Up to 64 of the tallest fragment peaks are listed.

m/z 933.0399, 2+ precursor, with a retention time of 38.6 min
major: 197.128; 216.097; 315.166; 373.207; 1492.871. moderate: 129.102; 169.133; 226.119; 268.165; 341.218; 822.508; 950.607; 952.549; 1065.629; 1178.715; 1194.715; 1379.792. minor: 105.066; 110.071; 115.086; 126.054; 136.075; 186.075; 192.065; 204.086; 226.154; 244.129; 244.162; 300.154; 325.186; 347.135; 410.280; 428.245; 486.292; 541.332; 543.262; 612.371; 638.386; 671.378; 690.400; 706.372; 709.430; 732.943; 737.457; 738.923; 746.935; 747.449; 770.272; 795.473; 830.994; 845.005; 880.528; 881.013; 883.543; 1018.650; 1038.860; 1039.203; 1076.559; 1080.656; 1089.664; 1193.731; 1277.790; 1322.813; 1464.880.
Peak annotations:
* 216.097 = b2+
* 373.207 = y4+
* 315.166 = b3+
* 197.128 = PV internal
* 1492.871 = b14+
* 169.133 = PV-CO internal
* 268.165 = PVA internal
* 1194.715 = y12+
* 341.218 = QVL internal
* 952.549 = b9+
* 1379.792 = b13+
* 428.245 = b4+
* 244.129 = DK internal
* 746.935 = b14++
* 1464.880 = a14+
* 845.005 = b16++
* 795.473 = b15++
* 410.280 = KPLA internal
* 690.400 = b13++
* 1080.656 = b10+
* 880.528 = b17++
* 1193.731 = b11+
* 226.154 = KP internal
* 486.292 = y5+
* 1322.813 = y13+
* 881.013 = y17-NH3++
* 671.378 = b6+
* 300.154 = LGE internal
What it could be:
1. SQVLDKPLAKLGEIPVAS (99%)
Molecular formula: C84H145N21O26; Calculated monoisotopic mass: 1864.0670 Da; Error: -0.9 ppm; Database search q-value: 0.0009; Order not fixed by the main ion series: S1-Q2, P7-A9, G12-E13

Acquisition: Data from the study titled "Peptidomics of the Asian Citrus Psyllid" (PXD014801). The sample was taken from Diaphorina citri. The peptides under study were measured in the absence of a protease digestion step. The instrument was Orbitrap Fusion Lumos.